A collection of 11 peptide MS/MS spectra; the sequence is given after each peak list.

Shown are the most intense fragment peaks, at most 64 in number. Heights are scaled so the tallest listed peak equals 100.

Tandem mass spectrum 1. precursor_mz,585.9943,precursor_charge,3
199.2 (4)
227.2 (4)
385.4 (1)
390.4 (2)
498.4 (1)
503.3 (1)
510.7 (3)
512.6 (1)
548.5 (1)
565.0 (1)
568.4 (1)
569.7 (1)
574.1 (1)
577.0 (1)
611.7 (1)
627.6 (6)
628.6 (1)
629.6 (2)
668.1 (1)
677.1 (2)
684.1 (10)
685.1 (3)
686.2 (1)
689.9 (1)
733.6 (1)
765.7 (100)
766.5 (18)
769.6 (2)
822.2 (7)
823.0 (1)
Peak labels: 627.6 -> y10 2+, 684.1 -> y11 2+, 765.7 -> y12 2+, 510.7 -> y12 3+, 822.2 -> y13 2+, 227.2 -> b2, 199.2 -> a2
Likeliest peptide: ILYLDDIYIKPAYR (0.90)
Backbone bonds with an ion: 4 of 13 | Observed mass: 1754.961 Da

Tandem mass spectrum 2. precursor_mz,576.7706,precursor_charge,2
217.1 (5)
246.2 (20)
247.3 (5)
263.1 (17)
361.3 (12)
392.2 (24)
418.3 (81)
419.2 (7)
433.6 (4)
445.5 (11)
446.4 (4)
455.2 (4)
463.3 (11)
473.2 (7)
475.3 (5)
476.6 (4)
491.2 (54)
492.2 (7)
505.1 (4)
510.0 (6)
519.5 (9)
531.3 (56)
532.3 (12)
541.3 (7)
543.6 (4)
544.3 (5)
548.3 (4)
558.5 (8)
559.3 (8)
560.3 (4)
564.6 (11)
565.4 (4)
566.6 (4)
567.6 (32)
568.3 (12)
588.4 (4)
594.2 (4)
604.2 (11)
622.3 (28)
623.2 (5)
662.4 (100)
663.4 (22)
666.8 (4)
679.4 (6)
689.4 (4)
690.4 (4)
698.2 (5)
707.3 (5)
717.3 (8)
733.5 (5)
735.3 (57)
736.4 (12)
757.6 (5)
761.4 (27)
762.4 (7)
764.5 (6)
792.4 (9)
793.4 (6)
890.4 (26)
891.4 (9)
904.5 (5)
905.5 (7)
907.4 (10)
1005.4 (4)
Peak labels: 246.2 -> y2, 361.3 -> y3, 418.3 -> y4, 531.3 -> y5, 662.4 -> y6, 761.4 -> y7, 890.4 -> y8, 1005.4 -> y9, 263.1 -> b2, 392.2 -> b3, 491.2 -> b4, 622.3 -> b5, 735.3 -> b6, 792.4 -> b7, 907.4 -> b8, 473.2 -> b4-H2O, 604.2 -> b5-H2O, 717.3 -> b6-H2O, 463.3 -> a4, 594.2 -> a5, 707.3 -> a6, 567.6 -> p-H2O 2+, 419.2 -> y4 isotope, 492.2 -> b4 isotope, 532.3 -> y5 isotope, 623.2 -> b5 isotope, 663.4 -> y6 isotope, 736.4 -> b6 isotope, 762.4 -> y7 isotope, 793.4 -> b7 isotope, 891.4 -> y8 isotope
Likeliest peptide: FDEVMIGDAR (0.99)
Backbone bonds with an ion: 8 of 9 | Observed mass: 1151.527 Da

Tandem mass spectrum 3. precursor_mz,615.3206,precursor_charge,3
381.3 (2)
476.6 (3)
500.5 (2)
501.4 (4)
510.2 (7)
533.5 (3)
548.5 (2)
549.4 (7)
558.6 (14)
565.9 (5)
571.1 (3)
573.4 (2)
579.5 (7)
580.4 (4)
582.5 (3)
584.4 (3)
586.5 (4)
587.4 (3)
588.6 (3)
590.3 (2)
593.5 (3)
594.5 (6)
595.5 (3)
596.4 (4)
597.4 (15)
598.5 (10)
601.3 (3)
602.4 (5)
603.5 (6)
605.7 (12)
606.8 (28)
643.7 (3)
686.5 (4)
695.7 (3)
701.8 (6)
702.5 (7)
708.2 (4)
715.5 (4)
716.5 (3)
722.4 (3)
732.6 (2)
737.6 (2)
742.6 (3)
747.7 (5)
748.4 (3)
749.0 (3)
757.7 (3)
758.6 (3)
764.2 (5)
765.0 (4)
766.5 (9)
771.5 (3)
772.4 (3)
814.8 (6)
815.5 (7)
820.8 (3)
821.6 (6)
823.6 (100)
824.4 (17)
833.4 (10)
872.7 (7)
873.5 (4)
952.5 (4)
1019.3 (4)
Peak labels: 558.6 -> y5, 686.5 -> y6, 872.7 -> y7, 766.5 -> y12 2+, 823.6 -> y13 2+, 602.4 -> b5, 873.5 -> y7 isotope
Likeliest peptide: VVNEC[Carbamidomethyl]NKQWQQLIGK (0.99)
Backbone bonds with an ion: 6 of 14 | Observed mass: 1842.940 Da

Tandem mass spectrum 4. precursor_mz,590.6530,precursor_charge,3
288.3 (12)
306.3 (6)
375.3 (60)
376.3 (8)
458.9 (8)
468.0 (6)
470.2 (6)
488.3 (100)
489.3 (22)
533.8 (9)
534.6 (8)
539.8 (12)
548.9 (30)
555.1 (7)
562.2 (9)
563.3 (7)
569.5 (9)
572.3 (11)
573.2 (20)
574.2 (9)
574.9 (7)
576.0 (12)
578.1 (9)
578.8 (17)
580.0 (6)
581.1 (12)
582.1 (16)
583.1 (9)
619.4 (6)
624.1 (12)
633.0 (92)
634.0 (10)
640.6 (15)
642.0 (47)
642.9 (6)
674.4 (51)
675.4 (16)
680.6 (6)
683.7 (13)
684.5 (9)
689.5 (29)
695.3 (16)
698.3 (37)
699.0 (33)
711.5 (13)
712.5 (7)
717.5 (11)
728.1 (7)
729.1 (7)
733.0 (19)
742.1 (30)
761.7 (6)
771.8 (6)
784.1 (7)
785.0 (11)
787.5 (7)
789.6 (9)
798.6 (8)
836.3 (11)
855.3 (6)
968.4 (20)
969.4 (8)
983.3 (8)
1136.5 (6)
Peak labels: 288.3 -> y2, 375.3 -> y3, 488.3 -> y4, 674.4 -> y6, 787.5 -> y7, 468.0 -> y8 2+, 836.3 -> b8, 983.3 -> b9, 548.9 -> b10 2+, 642.0 -> b12 2+, 698.3 -> b13 2+, 742.1 -> b14 2+, 798.6 -> b15 2+, 470.2 -> y4-H2O, 458.9 -> y8-H2O 2+, 539.8 -> b10-H2O 2+, 633.0 -> b12-H2O 2+, 689.5 -> b13-H2O 2+, 733.0 -> b14-H2O 2+, 789.6 -> b15-H2O 2+, 376.3 -> y3 isotope, 489.3 -> y4 isotope, 675.4 -> y6 isotope
Likeliest peptide: KFGTDESAFLSVLSIR (0.99)
Backbone bonds with an ion: 7 of 15 | Observed mass: 1768.937 Da

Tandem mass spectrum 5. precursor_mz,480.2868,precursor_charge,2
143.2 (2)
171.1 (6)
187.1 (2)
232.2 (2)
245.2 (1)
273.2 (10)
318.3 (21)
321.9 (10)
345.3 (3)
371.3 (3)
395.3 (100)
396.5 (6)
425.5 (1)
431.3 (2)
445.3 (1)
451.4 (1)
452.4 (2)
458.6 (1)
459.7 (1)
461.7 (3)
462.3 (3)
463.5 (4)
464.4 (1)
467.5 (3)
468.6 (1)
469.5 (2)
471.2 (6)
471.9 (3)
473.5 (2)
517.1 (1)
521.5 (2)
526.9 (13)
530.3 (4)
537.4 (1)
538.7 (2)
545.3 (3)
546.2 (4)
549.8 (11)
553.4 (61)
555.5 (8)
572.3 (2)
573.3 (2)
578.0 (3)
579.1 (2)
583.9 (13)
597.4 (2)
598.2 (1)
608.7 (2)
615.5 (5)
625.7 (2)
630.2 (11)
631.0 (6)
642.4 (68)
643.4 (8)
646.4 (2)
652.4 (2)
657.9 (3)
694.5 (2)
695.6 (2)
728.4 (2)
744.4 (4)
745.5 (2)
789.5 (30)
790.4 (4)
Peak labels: 345.3 -> y3, 545.3 -> y5, 273.2 -> y5 2+, 642.4 -> y6, 321.9 -> y6 2+, 789.5 -> y7, 395.3 -> y7 2+, 171.1 -> b2, 318.3 -> b3, 615.5 -> b6, 728.4 -> b7, 643.4 -> y6 isotope, 790.4 -> y7 isotope
Likeliest peptide: AVFPSIIGR (0.99)
Backbone bonds with an ion: 5 of 8 | Observed mass: 958.559 Da

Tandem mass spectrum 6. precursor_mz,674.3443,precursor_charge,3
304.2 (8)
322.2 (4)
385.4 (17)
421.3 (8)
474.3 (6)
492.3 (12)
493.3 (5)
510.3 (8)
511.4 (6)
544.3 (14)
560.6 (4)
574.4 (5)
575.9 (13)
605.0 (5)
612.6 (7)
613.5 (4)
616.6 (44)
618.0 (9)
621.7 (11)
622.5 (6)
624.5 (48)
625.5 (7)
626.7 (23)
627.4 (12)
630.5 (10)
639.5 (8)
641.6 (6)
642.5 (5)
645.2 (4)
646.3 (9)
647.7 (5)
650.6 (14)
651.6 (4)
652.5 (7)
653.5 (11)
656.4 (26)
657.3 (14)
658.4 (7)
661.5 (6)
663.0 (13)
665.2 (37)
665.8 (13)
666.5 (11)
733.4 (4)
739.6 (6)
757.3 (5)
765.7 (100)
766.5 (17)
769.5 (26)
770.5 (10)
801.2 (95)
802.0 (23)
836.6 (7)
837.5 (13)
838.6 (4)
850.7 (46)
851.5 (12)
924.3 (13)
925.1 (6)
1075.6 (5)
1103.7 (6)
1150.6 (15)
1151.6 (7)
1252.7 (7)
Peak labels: 544.3 -> y5, 769.5 -> y7, 385.4 -> y7 2+, 605.0 -> y11 2+, 765.7 -> y14 2+, 801.2 -> y15 2+, 850.7 -> y16 2+, 616.6 -> y17 3+, 322.2 -> b3, 421.3 -> b4, 492.3 -> b5, 1252.7 -> b12, 626.7 -> b12 2+, 739.6 -> b14 2+, 304.2 -> b3-H2O, 474.3 -> b5-H2O, 618.0 -> b12-H2O 2+, 666.5 -> b13-H2O 2+, 924.3 -> y17 2+ or b18 2+, 493.3 -> b5 isotope, 770.5 -> y7 isotope
Likeliest peptide: SSFVAPSHPTQIPQPQSGR (0.90)
Backbone bonds with an ion: 7 of 18 | Observed mass: 2020.011 Da

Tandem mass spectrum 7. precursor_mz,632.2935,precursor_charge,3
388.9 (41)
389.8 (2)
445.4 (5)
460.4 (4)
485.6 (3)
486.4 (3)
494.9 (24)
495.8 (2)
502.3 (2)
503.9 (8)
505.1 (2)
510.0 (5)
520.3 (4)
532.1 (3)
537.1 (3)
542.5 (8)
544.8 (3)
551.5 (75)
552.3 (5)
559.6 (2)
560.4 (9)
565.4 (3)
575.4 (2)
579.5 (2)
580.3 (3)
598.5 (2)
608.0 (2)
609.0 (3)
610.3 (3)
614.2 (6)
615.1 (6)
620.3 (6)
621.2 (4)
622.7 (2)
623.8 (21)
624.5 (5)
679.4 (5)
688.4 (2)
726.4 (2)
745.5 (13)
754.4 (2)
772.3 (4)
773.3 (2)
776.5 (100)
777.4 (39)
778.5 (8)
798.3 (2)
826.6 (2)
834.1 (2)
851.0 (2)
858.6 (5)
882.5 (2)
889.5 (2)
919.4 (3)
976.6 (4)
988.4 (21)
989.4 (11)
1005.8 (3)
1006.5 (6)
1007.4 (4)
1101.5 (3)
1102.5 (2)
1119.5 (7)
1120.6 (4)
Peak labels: 679.4 -> y6, 776.5 -> y7, 388.9 -> y7 2+, 889.5 -> y8, 445.4 -> y8 2+, 976.6 -> y9, 772.3 -> b6, 919.4 -> b7, 1006.5 -> b8, 503.9 -> b8 2+, 1119.5 -> b9, 560.4 -> b9 2+, 988.4 -> b8-H2O, 494.9 -> b8-H2O 2+, 551.5 -> b9-H2O 2+, 773.3 -> b6 isotope, 777.4 -> y7 isotope, 989.4 -> b8-H2O isotope, 1007.4 -> b8 isotope, 1120.6 -> b9 isotope
Likeliest peptide: QETYSYFSLPFC[Carbamidomethyl]AGPK (0.90)
Backbone bonds with an ion: 5 of 15 | Observed mass: 1893.859 Da

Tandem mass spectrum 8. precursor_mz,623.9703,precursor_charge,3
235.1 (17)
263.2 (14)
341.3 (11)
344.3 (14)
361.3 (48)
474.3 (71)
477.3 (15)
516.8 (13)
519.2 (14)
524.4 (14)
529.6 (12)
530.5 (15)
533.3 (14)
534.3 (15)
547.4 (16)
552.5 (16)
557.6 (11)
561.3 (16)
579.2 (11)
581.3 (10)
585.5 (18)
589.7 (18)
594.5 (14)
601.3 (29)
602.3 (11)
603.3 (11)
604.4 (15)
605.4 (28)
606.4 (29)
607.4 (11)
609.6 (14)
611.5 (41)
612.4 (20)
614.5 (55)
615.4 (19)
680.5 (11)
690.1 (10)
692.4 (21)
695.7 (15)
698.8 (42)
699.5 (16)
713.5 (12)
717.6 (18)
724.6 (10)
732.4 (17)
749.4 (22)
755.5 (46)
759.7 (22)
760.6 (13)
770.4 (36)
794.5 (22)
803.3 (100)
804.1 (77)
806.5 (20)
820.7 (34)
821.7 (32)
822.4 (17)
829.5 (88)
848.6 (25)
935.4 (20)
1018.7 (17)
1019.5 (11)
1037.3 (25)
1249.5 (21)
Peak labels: 361.3 -> y2, 474.3 -> y3, 692.4 -> y5, 806.5 -> y6, 561.3 -> y9 2+, 829.5 -> y14 2+, 547.4 -> b5, 749.4 -> b7, 1249.5 -> b12, 698.8 -> b13 2+, 755.5 -> b14 2+, 848.6 -> b15 2+, 604.4 -> y4-NH3, 601.3 -> b6-NH3, 690.1 -> b13-H2O 2+, 935.4 -> b9 or y7, 602.3 -> b6-NH3 isotope
Likeliest peptide: IVYGNAMGEENAFLWR (0.99)
Backbone bonds with an ion: 9 of 15 | Observed mass: 1868.889 Da

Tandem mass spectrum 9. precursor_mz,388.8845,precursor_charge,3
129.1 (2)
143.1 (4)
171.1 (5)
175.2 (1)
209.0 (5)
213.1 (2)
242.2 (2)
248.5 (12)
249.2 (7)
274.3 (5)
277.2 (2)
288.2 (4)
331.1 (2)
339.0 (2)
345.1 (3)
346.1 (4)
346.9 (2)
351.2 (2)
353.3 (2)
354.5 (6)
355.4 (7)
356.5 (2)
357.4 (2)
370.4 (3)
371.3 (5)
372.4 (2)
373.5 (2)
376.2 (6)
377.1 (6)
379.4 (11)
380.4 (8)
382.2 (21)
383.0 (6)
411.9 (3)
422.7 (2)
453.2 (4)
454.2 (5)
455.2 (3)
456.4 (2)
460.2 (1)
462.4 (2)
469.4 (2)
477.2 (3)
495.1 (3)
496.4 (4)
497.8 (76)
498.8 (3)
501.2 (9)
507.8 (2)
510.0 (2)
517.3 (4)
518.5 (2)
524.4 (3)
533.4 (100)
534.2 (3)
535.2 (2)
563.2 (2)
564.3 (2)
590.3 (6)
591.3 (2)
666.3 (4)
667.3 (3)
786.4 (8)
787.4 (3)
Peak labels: 477.2 -> y4, 590.3 -> y5, 786.4 -> y7, 462.4 -> y8 2+, 497.8 -> y9 2+, 533.4 -> y10 2+, 171.1 -> b2, 288.2 -> b6 2+, 143.1 -> a2, 379.4 -> b8-H2O 2+ or b4, 501.2 -> b10-NH3 2+ or b10-H2O 2+, 591.3 -> y5 isotope, 787.4 -> y7 isotope
Likeliest peptide: VAAHPVLSQDK (0.99)
Backbone bonds with an ion: 6 of 10 | Observed mass: 1163.632 Da

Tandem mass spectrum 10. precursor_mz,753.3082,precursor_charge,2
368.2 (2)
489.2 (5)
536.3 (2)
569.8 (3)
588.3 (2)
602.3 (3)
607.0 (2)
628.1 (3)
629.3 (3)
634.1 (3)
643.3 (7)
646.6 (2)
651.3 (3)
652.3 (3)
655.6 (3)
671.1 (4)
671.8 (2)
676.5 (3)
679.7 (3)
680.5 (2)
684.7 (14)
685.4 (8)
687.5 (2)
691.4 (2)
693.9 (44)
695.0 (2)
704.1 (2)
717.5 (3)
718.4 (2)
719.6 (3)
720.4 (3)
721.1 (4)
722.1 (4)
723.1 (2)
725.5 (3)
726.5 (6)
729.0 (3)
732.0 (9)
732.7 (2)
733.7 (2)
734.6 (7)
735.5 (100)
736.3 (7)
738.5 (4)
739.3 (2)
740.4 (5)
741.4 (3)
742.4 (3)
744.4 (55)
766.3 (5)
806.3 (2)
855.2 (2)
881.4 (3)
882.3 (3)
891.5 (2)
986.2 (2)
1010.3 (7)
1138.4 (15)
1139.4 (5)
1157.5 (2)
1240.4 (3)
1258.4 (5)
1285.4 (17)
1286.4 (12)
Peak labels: 368.2 -> y3, 855.2 -> y7, 651.3 -> b5, 766.3 -> b6, 881.4 -> b7, 1010.3 -> b8, 1138.4 -> b9, 1285.4 -> b10, 693.9 -> b11 2+, 684.7 -> b11-H2O 2+, 744.4 -> p-H2O 2+, 1139.4 -> b9 isotope, 1286.4 -> b10 isotope
Likeliest peptide: KFDEMDDEQFTT (0.99)
Backbone bonds with an ion: 7 of 11 | Observed mass: 1504.602 Da

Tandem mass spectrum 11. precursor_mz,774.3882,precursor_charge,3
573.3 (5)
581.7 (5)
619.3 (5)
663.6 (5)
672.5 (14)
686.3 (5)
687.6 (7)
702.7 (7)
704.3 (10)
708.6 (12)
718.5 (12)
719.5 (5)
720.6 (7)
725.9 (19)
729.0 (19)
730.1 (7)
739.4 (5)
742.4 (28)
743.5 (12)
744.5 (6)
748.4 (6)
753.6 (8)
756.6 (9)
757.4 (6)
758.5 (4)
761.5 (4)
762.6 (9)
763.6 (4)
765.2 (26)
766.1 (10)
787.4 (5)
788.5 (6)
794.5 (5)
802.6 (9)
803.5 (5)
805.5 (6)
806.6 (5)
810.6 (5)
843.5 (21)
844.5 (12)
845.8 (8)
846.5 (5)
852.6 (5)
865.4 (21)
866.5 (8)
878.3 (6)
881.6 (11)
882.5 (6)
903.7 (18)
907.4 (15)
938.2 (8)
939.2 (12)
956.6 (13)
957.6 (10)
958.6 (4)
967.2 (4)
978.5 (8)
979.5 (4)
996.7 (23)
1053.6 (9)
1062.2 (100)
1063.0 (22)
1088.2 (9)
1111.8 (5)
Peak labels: 619.3 -> y5, 718.5 -> y6, 865.4 -> y7, 978.5 -> y8, 753.6 -> y12 2+, 810.6 -> y13 2+, 903.7 -> y15 2+, 939.2 -> y16 2+, 996.7 -> y17 2+, 1062.2 -> y18 2+, 708.6 -> y18 3+, 672.5 -> b12 2+, 729.0 -> b13 2+, 802.6 -> b14 2+, 1088.2 -> b19 2+, 719.5 -> y6 isotope, 866.5 -> y7 isotope, 979.5 -> y8 isotope
Likeliest peptide: VVMDADANRDQQLFVETLEK (0.99)
Backbone bonds with an ion: 11 of 19 | Observed mass: 2320.143 Da

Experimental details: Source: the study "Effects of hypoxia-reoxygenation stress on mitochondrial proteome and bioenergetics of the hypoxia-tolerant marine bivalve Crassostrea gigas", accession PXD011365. Sample from Magallana gigas. The proteins were cleaved with trypsin. Expect fragment mass errors of up to 0.5 m/z.